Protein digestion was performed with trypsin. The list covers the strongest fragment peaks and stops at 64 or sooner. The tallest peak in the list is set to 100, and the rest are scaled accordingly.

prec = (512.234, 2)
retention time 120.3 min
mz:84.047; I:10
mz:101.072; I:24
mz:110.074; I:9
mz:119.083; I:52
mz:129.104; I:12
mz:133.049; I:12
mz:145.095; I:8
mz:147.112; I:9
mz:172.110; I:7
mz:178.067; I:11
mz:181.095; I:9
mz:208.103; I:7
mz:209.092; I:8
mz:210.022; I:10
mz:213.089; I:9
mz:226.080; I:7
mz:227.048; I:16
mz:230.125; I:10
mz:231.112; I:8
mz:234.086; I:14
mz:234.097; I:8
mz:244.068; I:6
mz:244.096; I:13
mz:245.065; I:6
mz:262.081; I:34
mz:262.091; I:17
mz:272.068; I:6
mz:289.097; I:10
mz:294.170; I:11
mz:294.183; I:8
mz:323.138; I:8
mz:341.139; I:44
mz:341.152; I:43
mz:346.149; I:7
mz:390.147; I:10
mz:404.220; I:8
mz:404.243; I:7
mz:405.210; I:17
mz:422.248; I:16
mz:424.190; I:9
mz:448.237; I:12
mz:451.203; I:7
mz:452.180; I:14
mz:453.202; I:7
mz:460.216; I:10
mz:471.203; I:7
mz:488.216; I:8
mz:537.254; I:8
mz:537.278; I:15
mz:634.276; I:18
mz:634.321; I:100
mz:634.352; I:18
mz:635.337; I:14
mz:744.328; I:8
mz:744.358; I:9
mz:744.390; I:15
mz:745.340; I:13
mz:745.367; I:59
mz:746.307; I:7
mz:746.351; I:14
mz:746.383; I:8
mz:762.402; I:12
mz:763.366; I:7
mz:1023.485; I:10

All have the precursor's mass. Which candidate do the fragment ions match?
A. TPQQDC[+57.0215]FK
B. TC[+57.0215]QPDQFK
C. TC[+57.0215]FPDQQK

TC[+57.0215]QPDQFK, labeled B. Number of matched b and y ions: 2 for A, 8 for B and 3 for C.

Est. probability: 0.99
Identified fragments:
147.112 y1
294.183 y2
422.248 y3
537.278 y4
634.321 y5
762.402 y6
262.081 b2
390.147 b3
129.104 y1-H2O
405.210 y3-NH3
744.358 y6-H2O
745.340 y6-NH3
453.202 y7-NH3^2
244.068 b2-H2O
234.086 a2
341.152 int QPD
488.216 int PDQF
84.047 Q-NH3 immonium
101.072 Q immonium